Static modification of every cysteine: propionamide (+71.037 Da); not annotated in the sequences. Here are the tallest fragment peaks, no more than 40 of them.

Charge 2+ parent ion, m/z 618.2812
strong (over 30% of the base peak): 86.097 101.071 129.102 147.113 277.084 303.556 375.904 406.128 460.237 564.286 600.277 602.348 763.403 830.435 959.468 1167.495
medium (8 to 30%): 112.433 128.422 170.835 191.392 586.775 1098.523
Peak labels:
- imm L/I, 86.097
- y1-H2O, 129.102
- y1, 147.113
- b2, 277.084
- b3, 406.128
- y6, 602.348
- y9, 830.435
- y10, 959.468
Top candidate: M[Oxidation]EEGGNPGSLTK (prob. 90%)
Mass error: -1.7 ppm | Matched intensity: 54% | Backbone bonds with an ion: 4 of 11 | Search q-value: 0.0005 | Protein match: Transmembrane protein 205 (TMEM205, Q32L10) | Protein positions: 1-12 | Neutral mass: 1234.548 Da | Order not fixed by the main ion series: M1-E2, G4-N6, P7-T11

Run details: The sample originates from Bos taurus. The sample: strain: German Holstein; material: kidney cortex and medulla; medium: total mixed ration, 15% crude protein. Proteins were digested with trypsin. For these measurements the instrument was Q Exactive HF.